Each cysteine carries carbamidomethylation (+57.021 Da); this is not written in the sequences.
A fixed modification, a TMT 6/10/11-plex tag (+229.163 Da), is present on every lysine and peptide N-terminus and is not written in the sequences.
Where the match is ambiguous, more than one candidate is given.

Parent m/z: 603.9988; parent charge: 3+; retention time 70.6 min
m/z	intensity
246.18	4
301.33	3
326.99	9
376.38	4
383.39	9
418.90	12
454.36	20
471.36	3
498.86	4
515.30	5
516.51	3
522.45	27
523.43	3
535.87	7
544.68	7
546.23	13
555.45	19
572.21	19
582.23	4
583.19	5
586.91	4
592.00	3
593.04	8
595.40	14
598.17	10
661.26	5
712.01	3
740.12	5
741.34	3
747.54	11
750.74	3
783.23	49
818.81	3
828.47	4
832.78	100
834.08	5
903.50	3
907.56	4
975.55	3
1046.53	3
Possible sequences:
#1 TALHIAAYGGHTAAVQ, 99%
PTMs: only the fixed ones; Mass error: +0.5 ppm; Backbone bonds with an ion: 11 of 15; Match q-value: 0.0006; Species: Paratrimastix pyriformis; Order not fixed by the main ion series: T1-L3
Marked peaks:
246.18	4	y2
301.33	3	none
326.99	9	b4^2+
376.38	4	none
383.39	9	b5^2+
418.90	12	b6^2+
454.36	20	b7^2+
471.36	3	y5-H2O
498.86	4	none
515.30	5	b3
516.51	3	none
522.45	27	b14^3+
523.43	3	none
535.87	7	b8^2+
544.68	7	none
546.23	13	none
555.45	19	b9-H2O^2+ or b15^3+
572.21	19	none
582.23	4	none
583.19	5	none
586.91	4	none
592.00	3	none
593.04	8	b10^2+
595.40	14	none
598.17	10	prec-H2O^3+
661.26	5	b11^2+
712.01	3	b12^2+
740.12	5	none
741.34	3	none
747.54	11	b13^2+ or b5-H2O
750.74	3	none
783.23	49	b14^2+
818.81	3	none
828.47	4	none
832.78	100	b15^2+
834.08	5	none
903.50	3	y9
907.56	4	b7
975.55	3	none
1046.53	3	none

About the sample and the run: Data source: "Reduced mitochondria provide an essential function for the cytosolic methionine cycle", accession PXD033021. The sample was taken from Paratrimastix pyriformis. Sample details: material: cells; tmt channels: differential centrifugation subcellular fractions (LOPIT). The digesting enzyme was trypsin. For these measurements the instrument was Orbitrap Fusion and fragmentation was done by CID. Fragment masses are of low resolution, good to about 0.5 m/z.